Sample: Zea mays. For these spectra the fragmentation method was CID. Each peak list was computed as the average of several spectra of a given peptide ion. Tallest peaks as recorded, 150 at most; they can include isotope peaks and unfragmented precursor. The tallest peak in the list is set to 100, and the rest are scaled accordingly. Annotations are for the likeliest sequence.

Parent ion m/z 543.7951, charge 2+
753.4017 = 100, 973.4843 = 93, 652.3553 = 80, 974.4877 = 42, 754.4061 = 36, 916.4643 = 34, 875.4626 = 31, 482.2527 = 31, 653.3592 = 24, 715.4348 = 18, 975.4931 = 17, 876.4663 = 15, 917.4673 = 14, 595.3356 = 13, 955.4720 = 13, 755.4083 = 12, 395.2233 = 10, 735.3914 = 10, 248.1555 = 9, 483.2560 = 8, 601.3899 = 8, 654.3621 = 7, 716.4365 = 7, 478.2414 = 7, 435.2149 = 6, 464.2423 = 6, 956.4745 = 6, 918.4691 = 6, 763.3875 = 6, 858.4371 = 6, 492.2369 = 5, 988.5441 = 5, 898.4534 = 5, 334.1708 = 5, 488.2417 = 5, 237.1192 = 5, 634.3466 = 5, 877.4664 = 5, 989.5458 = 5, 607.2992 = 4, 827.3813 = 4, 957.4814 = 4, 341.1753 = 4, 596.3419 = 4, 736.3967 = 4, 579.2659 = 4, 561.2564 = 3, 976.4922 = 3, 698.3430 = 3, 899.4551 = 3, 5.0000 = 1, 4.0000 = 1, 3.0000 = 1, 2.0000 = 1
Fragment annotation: 753.4017: y(7) | 973.4843: y(9) | 652.3553: y(6) | 974.4877: y(9) M+1 | 754.4061: y(7) M+1 | 916.4643: y(8) | 482.2527: y(4) | 653.3592: y(6) M+1 | 975.4931: y(9) M+2 | 917.4673: y(8) M+1 | 595.3356: y(5) | 955.4720: y(9)-18 | 755.4083: y(7) M+2 | 395.2233: y(3) | 735.3914: y(7)-18 | 248.1555: y(2) | 483.2560: y(4) M+1 | 654.3621: y(6) M+2 | 478.2414: y(9)-18^2 | 435.2149: b(4) | 464.2423: y(4)-18 | 956.4745: y(9)-18 M+1 | 918.4691: y(8) M+2 | 492.2369: b(5) | 898.4534: y(8)-18 | 334.1708: b(3) | 634.3466: y(6)-18 | 957.4814: y(9)-18 M+2 | 596.3419: y(5) M+1 | 736.3967: y(7)-18 M+1 | 976.4922: y(9) M+3 | 899.4551: y(8)-18 M+1
Match: LGYTGLSFTK
Probability correct: 99%
Modified residues: none; Theoretical neutral mass: 1085.5757 Da; Share of listed intensity explained: 82%; Residues the ladder does not order: T9-K10